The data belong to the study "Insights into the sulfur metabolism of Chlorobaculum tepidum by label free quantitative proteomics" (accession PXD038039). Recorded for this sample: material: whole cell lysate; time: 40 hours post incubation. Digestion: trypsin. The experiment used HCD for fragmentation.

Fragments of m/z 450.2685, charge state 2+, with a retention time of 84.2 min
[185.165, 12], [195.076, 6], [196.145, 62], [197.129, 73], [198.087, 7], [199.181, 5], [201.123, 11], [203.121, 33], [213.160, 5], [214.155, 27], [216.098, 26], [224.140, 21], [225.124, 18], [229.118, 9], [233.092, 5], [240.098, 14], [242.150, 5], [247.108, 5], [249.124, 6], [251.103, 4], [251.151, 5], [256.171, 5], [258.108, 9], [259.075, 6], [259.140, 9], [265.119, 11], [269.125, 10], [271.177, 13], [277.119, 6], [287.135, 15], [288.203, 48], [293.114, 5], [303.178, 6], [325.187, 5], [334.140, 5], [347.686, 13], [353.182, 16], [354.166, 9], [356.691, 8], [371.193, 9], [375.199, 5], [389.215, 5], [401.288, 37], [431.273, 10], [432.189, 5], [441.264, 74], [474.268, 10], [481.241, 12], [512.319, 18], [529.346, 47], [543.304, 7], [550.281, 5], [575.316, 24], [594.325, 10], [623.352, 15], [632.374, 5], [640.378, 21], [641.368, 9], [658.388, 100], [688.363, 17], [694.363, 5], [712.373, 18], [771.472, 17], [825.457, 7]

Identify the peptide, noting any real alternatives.
QLEQILR
Match confidence: confident, 99%

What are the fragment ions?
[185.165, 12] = ?, [195.076, 6] = ?, [196.145, 62] = ?, [197.129, 73] = ?, [198.087, 7] = ?, [199.181, 5] = ?, [201.123, 11] = ?, [203.121, 33] = ?, [213.160, 5] = ?, [214.155, 27] = a2+, [216.098, 26] = ?, [224.140, 21] = b2-H2O+, [225.124, 18] = b2-NH3+, [229.118, 9] = ?, [233.092, 5] = ?, [240.098, 14] = internal EQ-H2O, [242.150, 5] = b2+, [247.108, 5] = ?, [249.124, 6] = ?, [251.103, 4] = ?, [251.151, 5] = ?, [256.171, 5] = ?, [258.108, 9] = internal EQ, [259.075, 6] = ?, [259.140, 9] = ?, [265.119, 11] = ?, [269.125, 10] = ?, [271.177, 13] = y2-NH3+, [277.119, 6] = ?, [287.135, 15] = ?, [288.203, 48] = y2+, [293.114, 5] = ?, [303.178, 6] = ?, [325.187, 5] = ?, [334.140, 5] = ?, [347.686, 13] = ?, [353.182, 16] = b3-H2O+, [354.166, 9] = b3-NH3+, [356.691, 8] = ?, [371.193, 9] = b3+, [375.199, 5] = ?, [389.215, 5] = ?, [401.288, 37] = y3+, [431.273, 10] = ?, [432.189, 5] = ?, [441.264, 74] = p-H2O++, [474.268, 10] = ?, [481.241, 12] = b4-H2O+, [512.319, 18] = y4-NH3+, [529.346, 47] = y4+, [543.304, 7] = ?, [550.281, 5] = ?, [575.316, 24] = ?, [594.325, 10] = b5-H2O+, [623.352, 15] = ?, [632.374, 5] = ?, [640.378, 21] = y5-H2O+, [641.368, 9] = y5-NH3+, [658.388, 100] = y5+, [688.363, 17] = ?, [694.363, 5] = ?, [712.373, 18] = ?, [771.472, 17] = y6+, [825.457, 7] = ?
Likely co-fragmented peptide: MVEYLHTVAER (3+, m/z 449.90): y3+ = 375.199, y4+ = 474.268, y5+ = 575.316, y6+ = 712.373, y7+ = 825.457